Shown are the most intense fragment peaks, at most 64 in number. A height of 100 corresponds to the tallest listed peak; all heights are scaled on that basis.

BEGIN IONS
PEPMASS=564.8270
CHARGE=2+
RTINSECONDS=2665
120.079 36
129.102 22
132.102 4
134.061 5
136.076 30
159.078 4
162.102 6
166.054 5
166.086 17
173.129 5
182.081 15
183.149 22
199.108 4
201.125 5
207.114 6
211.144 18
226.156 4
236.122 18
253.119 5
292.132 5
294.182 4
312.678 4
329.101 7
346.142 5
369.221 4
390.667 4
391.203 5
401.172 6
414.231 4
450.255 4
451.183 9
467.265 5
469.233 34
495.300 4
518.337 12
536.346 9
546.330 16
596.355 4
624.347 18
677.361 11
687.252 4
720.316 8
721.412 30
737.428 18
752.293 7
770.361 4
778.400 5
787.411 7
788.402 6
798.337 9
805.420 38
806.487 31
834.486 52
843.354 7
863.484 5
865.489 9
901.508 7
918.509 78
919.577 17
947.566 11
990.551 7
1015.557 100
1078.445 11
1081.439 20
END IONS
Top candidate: LPLQREPLY (confidence 99%)
Mods: none
Molecular formula: C53H85N13O14
Precursor mass error: +4.9 ppm
Backbone bonds with an ion: 7 of 8
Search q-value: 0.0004
From protein: BTB/POZ domain-containing protein 1 (BTBD1, Q9H0C5)
Taxon: Homo sapiens
Fragment annotation:
136.076 imm Y
182.081 y1
183.149 a2
211.144 b2
369.221 b6++
495.300 internal PLQR
624.347 internal PLQRE
677.361 y5
737.428 b6
787.411 y6-H2O
788.402 y6-NH3
805.420 y6
806.487 a7
834.486 b7
918.509 y7
919.577 a8
947.566 b8
1015.557 y8

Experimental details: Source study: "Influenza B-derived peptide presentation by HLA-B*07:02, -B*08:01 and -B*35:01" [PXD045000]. Sample: Homo sapiens. Recorded for this sample: strain: C1R.B*35:01; material: B-lymphoblastoid cells; genotype: transfected with HLA-B*35:01; treatment: uninfected; extract: HLA class I peptides immunopurified with W6/32 antibody; fraction: pool 9. Peptides analyzed as is, no protease digest. The instrument was Q Exactive.